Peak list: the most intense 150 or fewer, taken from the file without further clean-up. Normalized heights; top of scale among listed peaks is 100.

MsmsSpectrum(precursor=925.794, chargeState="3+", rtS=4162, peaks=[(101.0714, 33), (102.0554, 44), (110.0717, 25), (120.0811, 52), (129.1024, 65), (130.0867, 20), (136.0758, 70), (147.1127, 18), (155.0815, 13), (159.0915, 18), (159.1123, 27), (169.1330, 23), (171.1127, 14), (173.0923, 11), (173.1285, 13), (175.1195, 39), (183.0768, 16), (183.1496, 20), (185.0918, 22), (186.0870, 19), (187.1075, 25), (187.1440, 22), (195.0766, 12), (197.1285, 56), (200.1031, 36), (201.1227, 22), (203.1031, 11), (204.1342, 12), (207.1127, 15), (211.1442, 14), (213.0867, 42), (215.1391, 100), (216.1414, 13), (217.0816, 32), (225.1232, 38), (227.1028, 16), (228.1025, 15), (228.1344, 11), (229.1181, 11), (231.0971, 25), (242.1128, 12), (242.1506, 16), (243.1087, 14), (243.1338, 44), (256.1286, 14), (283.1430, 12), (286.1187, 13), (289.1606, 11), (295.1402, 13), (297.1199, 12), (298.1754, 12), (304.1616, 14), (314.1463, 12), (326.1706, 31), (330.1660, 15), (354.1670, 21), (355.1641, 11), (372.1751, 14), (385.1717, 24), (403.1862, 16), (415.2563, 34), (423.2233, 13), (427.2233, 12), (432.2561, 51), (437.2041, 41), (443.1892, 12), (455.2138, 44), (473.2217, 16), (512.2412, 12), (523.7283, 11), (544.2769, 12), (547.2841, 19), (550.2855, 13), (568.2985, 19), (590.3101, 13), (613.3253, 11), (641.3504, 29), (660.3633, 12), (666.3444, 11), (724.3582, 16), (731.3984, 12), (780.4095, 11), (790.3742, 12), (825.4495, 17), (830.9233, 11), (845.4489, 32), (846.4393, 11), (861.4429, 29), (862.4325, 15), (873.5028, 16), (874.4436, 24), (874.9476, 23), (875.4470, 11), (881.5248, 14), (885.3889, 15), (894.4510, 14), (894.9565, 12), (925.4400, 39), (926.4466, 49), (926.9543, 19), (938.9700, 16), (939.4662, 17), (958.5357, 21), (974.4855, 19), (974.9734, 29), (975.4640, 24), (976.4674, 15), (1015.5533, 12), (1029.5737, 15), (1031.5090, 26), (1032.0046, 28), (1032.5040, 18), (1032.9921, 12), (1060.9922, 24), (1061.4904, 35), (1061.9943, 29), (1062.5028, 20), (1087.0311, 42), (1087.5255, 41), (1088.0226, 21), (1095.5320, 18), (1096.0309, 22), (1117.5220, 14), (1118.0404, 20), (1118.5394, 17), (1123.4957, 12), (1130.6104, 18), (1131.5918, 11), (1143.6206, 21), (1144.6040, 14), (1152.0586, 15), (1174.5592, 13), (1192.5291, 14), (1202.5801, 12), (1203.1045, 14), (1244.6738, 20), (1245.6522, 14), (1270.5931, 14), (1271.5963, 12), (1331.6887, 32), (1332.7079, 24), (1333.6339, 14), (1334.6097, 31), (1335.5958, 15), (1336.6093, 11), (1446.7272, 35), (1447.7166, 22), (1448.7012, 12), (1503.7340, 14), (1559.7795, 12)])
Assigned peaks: 175.1195 y1, 304.1616 y2, 432.2561 y3, 547.2841 y4, 660.3633 y5, 731.3984 y6, 845.4489 y7, 423.2233 y7++, 958.5357 y8, 1029.5737 y9, 1143.6206 y10, 1244.6738 y11, 1331.6887 y12, 666.3444 y12++, 1446.7272 y13, 1559.7795 y14, 780.4095 y14++, 830.9233 y15++, 874.4436 y16++, 938.9700 y17++, 974.4855 y18++, 1031.5090 y19++, 1095.5320 y20++, 1152.0586 y21++, 1202.5801 y22++, 243.1338 b2, 372.1751 b3, 473.2217 b4, 1087.0311 y20-NH3++, 225.1232 b2-H2O, 354.1670 b3-H2O, 455.2138 b4-H2O, 568.2985 b5-H2O, 102.0554 a1, 215.1391 a2, 314.1463 QNA internal, 330.1660 TLD internal, 443.1892 QNAE internal, 101.0714 Imm-Q, 216.1414 a2 isotope, 874.9476 y16++ isotope, 875.4470 y16++ 2nd isotope, 939.4662 y17++ isotope, 1032.0046 y19++ isotope, 1032.5040 y19++ 2nd isotope, 1087.5255 y20-NH3++ isotope, 1088.0226 y20-NH3++ 2nd isotope, 1096.0309 y20++ isotope
Peptide: ELETLQNAESTLDSTNALNALDKER
How sure: near certain, 99%
Modified residues: none
Molecular formula: C114H191N33O47
Intensity explained: 36%
Protein: RING finger protein unkempt (unk, Q86B79)
Neutral mass: 2774.360 Da
Order not shown by the fragments: E1-L2

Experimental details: The material is from Drosophila melanogaster. The digestion used trypsin. Recorded with HCD fragmentation (instrument: Q Exactive).